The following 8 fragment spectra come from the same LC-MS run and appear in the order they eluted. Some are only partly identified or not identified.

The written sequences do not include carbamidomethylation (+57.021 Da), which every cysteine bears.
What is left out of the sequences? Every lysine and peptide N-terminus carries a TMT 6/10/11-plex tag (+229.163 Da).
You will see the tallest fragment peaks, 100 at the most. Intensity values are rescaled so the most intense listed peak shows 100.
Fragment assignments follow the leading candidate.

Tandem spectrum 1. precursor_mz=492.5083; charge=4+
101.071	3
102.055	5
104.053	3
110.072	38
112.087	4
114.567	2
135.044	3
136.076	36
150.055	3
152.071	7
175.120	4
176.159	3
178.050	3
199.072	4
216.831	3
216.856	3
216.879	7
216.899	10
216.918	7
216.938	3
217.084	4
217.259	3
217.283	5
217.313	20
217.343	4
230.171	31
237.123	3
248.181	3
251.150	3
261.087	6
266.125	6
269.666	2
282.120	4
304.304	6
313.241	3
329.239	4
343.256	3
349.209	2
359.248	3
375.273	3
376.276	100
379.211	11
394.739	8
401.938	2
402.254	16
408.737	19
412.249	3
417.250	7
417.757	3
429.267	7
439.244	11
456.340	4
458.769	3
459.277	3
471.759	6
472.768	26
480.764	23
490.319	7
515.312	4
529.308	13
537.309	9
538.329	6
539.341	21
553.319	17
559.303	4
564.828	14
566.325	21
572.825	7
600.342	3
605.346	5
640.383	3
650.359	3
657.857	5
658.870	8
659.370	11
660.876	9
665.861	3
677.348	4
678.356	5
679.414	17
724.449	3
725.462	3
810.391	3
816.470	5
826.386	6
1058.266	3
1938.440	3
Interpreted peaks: -
Peptide call: no reliable match

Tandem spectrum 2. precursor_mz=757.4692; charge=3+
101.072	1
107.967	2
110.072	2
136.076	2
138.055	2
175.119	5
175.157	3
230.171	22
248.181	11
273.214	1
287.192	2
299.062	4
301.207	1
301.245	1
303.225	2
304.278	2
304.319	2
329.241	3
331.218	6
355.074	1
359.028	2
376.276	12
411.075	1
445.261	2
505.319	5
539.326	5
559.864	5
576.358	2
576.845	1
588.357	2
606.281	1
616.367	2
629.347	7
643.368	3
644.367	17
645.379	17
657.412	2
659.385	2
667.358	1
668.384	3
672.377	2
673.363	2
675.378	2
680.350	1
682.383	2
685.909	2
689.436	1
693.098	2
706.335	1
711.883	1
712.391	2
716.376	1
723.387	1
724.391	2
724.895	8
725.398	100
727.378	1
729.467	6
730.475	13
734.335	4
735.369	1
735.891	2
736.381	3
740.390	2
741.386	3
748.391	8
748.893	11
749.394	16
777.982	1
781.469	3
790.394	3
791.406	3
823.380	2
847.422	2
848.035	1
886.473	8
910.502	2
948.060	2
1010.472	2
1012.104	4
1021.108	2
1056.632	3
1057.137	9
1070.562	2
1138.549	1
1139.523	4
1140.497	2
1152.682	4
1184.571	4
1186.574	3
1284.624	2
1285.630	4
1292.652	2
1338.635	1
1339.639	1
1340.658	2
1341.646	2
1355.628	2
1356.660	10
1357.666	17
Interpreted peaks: -
Peptide call: unidentified
A peptide near this m/z would explain some peaks: TNCELYEK/2 at m/z 757.90, with y1 376.276, b2 445.261, y2 505.319, y3 668.384, b4 734.335, y4 781.469, b5 847.422, y5 910.502, b7 1139.523

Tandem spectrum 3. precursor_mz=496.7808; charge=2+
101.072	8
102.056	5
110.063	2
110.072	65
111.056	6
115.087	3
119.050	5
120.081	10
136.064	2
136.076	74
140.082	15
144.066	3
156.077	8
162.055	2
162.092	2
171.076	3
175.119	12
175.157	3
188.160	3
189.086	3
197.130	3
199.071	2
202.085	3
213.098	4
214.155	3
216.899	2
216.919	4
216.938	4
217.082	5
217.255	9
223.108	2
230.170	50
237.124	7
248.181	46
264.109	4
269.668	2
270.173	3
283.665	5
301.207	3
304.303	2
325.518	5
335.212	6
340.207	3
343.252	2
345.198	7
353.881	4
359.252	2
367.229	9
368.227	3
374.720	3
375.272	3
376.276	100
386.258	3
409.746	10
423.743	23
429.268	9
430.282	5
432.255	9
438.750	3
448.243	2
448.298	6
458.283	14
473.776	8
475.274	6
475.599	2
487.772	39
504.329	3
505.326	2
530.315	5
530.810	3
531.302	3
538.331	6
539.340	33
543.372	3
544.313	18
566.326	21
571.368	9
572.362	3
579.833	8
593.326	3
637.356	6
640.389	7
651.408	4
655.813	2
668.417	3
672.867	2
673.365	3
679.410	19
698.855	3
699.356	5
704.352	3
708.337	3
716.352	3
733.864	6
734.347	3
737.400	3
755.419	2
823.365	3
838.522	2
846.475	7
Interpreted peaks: -
Peptide call: unidentified

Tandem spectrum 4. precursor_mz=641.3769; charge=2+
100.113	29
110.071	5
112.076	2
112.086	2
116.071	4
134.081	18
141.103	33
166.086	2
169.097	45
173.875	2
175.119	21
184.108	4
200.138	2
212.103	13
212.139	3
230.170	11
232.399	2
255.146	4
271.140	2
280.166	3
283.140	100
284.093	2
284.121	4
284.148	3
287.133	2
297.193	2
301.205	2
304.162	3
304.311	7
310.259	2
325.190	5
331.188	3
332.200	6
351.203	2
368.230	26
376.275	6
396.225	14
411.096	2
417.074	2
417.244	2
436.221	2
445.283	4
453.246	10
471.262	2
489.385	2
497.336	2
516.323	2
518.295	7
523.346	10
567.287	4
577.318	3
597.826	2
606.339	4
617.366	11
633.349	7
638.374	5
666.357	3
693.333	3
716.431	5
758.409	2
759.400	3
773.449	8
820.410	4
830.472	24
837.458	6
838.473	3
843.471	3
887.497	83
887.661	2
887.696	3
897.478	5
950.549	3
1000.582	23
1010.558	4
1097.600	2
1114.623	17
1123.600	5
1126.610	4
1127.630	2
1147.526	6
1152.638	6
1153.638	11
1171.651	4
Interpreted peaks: -
Peptide call: not identified

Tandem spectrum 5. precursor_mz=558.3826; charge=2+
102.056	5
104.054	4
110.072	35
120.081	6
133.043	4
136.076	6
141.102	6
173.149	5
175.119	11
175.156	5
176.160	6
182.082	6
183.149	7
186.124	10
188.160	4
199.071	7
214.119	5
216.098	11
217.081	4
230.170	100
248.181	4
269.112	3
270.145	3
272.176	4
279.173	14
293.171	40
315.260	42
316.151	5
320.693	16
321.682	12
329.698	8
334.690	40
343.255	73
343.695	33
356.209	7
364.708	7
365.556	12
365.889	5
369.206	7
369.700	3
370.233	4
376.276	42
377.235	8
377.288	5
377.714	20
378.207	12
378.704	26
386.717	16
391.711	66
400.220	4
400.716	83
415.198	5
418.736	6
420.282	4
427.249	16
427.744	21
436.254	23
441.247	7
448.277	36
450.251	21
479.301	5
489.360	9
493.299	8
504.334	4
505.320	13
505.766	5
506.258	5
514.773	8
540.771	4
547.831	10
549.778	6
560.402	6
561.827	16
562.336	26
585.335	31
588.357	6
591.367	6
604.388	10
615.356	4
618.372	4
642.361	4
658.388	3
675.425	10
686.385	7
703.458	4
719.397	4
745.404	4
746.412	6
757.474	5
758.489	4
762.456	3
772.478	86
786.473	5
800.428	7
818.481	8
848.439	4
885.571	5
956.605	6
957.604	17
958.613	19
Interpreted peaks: -
Peptide call: no confident match

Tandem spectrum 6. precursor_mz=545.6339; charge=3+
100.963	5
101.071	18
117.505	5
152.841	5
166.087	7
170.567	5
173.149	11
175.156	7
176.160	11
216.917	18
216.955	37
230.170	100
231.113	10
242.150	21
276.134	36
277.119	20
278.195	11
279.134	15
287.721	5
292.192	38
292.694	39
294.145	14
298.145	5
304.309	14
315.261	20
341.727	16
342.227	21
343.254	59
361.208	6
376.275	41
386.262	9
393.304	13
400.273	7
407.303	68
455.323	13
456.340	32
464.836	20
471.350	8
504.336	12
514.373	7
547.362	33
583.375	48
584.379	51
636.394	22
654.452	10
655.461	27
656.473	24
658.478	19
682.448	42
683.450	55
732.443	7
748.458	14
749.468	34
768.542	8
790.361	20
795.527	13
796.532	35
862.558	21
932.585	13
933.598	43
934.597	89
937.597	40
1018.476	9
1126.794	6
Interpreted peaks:
y1	376.275
y2	504.336
y4	732.443
b2	400.273
b5	790.361
b7	1018.476
Q immonium	101.071
cleaved tag	230.170
Peptide call: GLDCDIDIQK
P(correct): 0.75
Lower-ranked matches: nothing close

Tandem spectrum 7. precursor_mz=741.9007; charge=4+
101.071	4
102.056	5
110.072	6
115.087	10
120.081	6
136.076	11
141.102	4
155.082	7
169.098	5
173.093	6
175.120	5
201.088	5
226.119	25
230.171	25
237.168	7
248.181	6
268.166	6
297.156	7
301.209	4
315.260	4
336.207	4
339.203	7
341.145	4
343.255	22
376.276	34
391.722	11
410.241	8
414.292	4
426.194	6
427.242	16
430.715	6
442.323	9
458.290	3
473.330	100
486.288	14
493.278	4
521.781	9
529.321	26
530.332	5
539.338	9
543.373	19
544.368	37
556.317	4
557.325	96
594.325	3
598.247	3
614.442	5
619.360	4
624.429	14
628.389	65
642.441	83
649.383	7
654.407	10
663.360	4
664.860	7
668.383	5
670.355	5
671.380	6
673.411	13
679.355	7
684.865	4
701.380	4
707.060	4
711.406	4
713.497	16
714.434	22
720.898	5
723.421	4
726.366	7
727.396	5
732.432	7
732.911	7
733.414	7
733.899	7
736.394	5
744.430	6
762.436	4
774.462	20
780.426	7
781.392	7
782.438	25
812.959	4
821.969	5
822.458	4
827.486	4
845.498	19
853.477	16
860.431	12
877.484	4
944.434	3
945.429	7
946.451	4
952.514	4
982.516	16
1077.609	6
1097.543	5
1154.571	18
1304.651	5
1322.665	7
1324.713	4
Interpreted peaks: -
Peptide call: none found

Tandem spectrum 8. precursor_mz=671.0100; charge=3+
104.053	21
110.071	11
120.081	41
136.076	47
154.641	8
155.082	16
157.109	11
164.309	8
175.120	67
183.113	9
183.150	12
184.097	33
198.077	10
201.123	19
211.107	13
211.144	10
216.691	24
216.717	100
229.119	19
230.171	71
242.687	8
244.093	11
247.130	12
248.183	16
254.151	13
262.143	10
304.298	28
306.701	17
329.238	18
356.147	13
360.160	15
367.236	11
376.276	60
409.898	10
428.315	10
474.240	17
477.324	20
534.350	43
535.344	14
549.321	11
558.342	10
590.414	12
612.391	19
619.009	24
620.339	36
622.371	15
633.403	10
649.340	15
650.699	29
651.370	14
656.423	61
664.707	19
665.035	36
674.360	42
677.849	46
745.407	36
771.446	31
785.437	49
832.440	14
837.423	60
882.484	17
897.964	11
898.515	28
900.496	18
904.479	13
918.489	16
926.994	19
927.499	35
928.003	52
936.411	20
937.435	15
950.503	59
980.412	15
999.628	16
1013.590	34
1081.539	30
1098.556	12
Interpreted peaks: -
Peptide call: no confident match

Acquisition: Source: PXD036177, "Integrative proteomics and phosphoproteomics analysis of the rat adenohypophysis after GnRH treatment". The sample was taken from Rattus norvegicus. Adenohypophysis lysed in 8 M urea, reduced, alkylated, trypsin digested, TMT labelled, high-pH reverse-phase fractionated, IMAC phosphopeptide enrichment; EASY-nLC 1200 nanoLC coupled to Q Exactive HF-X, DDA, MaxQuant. Sample details: material: adenohypophysis; multiplexed conditions: negative control and GnRH (gonadorelin) treated. Protein cleavage by trypsin. Method used for fragmentation: HCD.